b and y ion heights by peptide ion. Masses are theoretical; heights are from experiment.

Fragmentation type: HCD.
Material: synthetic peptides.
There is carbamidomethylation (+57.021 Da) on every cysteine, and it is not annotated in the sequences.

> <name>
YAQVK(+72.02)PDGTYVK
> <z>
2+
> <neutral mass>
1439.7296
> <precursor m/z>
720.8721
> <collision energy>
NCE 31
M/Z;rel_int;label
147.113;29;y(1)
235.108;23;b(2)
246.181;4;y(2)
363.166;30;b(3)
409.245;3;y(3)
462.235;13;b(4)
510.292;7;y(4)
539.793;1;y(9)^2+
567.314;18;y(5)
603.822;1;y(10)^2+
639.340;2;y(11)^2+
662.351;5;b(5)
682.341;9;y(6)
779.393;100;y(7)
979.509;28;y(8)
1078.578;19;y(9)
1206.636;1;y(10)
1277.674;1;y(11)

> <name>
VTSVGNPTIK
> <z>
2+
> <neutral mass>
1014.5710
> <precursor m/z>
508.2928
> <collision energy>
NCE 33
M/Z;rel_int;label
147.113;39;y(1)
201.123;100;b(2)
260.197;6;y(2)
288.155;4;b(3)
458.297;23;y(4)
558.288;6;b(6)
572.340;6;y(5)
629.362;40;y(6)
728.430;19;y(7)
815.462;61;y(8)
916.510;15;y(9)

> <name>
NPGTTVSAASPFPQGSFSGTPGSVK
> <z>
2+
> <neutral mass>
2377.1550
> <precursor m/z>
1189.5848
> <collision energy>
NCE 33
M/Z;rel_int;label
147.113;46;y(1)
212.103;51;b(2)
269.124;28;b(3)
487.287;88;y(5)
1023.511;55;y(11)
1248.622;100;y(13)
1492.743;62;y(15)

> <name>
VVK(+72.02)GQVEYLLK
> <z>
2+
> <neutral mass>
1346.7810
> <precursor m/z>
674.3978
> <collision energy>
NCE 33
M/Z;rel_int;label
147.113;23;y(1)
199.144;17;b(2)
260.197;17;y(2)
373.281;12;y(3)
399.260;16;b(3)
536.344;17;y(4)
575.329;19;y(9)^2+
584.340;2;b(5)
624.864;4;y(10)^2+
665.387;20;y(5)
764.455;16;y(6)
812.451;1;b(7)
892.514;11;y(7)
949.535;100;y(8)
1149.651;64;y(9)
1248.720;3;y(10)

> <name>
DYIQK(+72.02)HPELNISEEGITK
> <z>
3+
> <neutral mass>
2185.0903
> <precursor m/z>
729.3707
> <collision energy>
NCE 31
M/Z;rel_int;label
147.113;10;y(1)
248.160;31;y(2)
279.098;100;b(2)
361.245;4;y(3)
382.195;2;y(7)^2+
392.182;9;b(3)
418.266;11;y(4)
429.211;9;b(6)^2+
438.737;1;y(8)^2+
520.240;2;b(4)
542.259;4;b(8)^2+
547.309;13;y(5)
655.822;4;b(10)^2+
665.348;15;y(12)^2+
676.351;17;y(6)
720.356;4;b(5)
733.878;14;y(13)^2+
763.383;48;y(7)
820.402;3;b(13)^2+
833.936;15;y(14)^2+
857.415;5;b(6)
876.467;15;y(8)
897.965;15;y(15)^2+
913.434;2;b(15)^2+
954.507;40;y(16)^2+
990.510;9;y(9)
1020.500;2;b(17)^2+
1083.510;8;b(8)
1103.594;2;y(10)
1196.595;2;b(9)
1232.637;2;y(11)
1310.638;8;b(10)
1329.690;40;y(12)
1423.722;1;b(11)
1466.749;1;y(13)
1666.865;1;y(14)

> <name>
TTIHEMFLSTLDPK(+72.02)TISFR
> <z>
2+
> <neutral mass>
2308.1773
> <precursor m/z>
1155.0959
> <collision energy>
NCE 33
M/Z;rel_int;label
175.119;6;y(1)
203.103;1;b(2)
322.187;2;y(2)
409.219;7;y(3)
453.246;17;b(4)
522.303;3;y(4)
582.288;23;b(5)
623.351;3;y(5)
713.329;13;b(6)
860.397;10;b(7)
920.520;100;y(7)
973.481;6;b(8)
997.506;3;y(16)^2+
1035.547;5;y(8)
1060.513;2;b(9)
1148.631;5;y(9)
1249.679;8;y(10)
1336.711;21;y(11)
1389.672;4;b(12)
1449.795;13;y(12)
1596.863;11;y(13)
1727.904;9;y(14)
1856.946;6;y(15)
1994.005;2;y(16)

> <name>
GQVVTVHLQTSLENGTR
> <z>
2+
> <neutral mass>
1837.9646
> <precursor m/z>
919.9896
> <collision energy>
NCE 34
M/Z;rel_int;label
175.119;23;y(1)
186.087;78;b(2)
285.156;55;b(3)
333.188;4;y(3)
384.224;11;b(4)
447.231;19;y(4)
485.272;11;b(5)
576.274;8;y(5)
584.340;6;b(6)
628.323;19;y(11)^2+
689.358;4;y(6)
721.399;13;b(7)
728.381;9;y(13)^2+
776.390;19;y(7)
777.915;8;y(14)^2+
827.450;5;y(15)^2+
834.483;8;b(8)
877.437;34;y(8)
962.542;5;b(9)
1005.496;59;y(9)
1118.580;80;y(10)
1255.639;100;y(11)
1354.707;34;y(12)
1455.755;43;y(13)
1554.823;15;y(14)
1653.892;3;y(15)

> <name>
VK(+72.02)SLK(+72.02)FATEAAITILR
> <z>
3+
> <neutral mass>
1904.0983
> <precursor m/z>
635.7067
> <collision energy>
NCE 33
M/Z;rel_int;label
175.119;35;y(1)
288.203;12;y(2)
300.192;39;b(2)
308.213;1;y(5)^2+
350.716;27;b(5)^2+
387.224;15;b(3)
401.287;21;y(3)
424.250;19;b(6)^2+
459.768;14;b(7)^2+
500.308;17;b(4)
502.335;76;y(4)
510.292;16;b(8)^2+
574.814;3;b(9)^2+
610.332;3;b(10)^2+
615.419;72;y(5)
686.456;95;y(6)
700.424;53;b(5)
703.406;1;y(12)^2+
757.493;100;y(7)
847.492;19;b(6)
886.536;56;y(8)
918.529;11;b(7)
987.583;62;y(9)
1019.577;1;b(8)
1058.620;16;y(10)
1205.689;8;y(11)

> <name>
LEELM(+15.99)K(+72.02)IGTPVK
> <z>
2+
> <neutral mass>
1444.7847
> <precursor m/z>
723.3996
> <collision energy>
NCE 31
M/Z;rel_int;label
147.113;47;y(1)
243.134;100;b(2)
246.181;1;y(2)
343.234;61;y(3)
372.177;45;b(3)
444.282;17;y(4)
481.273;15;y(8)^2+
485.261;9;b(4)
501.303;51;y(5)
537.815;3;y(9)^2+
614.387;27;y(6)
632.296;4;b(5)
814.503;25;y(7)
832.412;6;b(6)
945.496;4;b(7)
961.539;21;y(8)
1002.518;2;b(8)
1074.623;7;y(9)
1203.665;13;y(10)
1332.708;2;y(11)

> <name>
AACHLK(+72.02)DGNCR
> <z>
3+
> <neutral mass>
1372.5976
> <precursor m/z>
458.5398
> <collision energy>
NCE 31
M/Z;rel_int;label
143.081;100;b(2)
175.119;30;y(1)
335.150;8;y(2)
411.182;10;y(6)^2+
463.213;5;b(8)^2+
506.214;28;y(4)
553.255;1;b(5)
621.241;1;y(5)
925.420;3;b(8)

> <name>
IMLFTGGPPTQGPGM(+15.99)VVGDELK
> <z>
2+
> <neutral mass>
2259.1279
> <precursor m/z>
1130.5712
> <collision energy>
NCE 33
M/Z;rel_int;label
147.113;18;y(1)
245.132;100;b(2)
260.197;22;y(2)
358.216;36;b(3)
389.239;16;y(3)
504.266;12;y(4)
561.288;57;y(5)
660.356;26;y(6)
759.425;15;y(7)
770.887;67;y(15)^2+
1060.534;29;y(10)
1117.556;51;y(11)
1443.715;19;y(14)
1540.768;24;y(15)

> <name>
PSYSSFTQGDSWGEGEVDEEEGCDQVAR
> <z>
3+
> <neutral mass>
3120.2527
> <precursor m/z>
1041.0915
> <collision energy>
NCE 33
M/Z;rel_int;label
175.119;48;y(1)
185.092;13;b(2)
246.156;37;y(2)
345.224;17;y(3)
348.155;9;b(3)
435.187;20;b(4)
473.283;46;y(4)
588.310;25;y(5)
669.288;12;b(6)
748.341;16;y(6)
770.336;5;b(7)
805.362;100;y(7)
898.394;13;b(8)
934.405;64;y(8)
1063.447;47;y(9)
1070.443;17;b(10)
1157.475;7;b(11)
1192.490;42;y(10)
1307.517;87;y(11)
1406.585;33;y(12)
1592.649;13;y(14)
1778.713;6;y(16)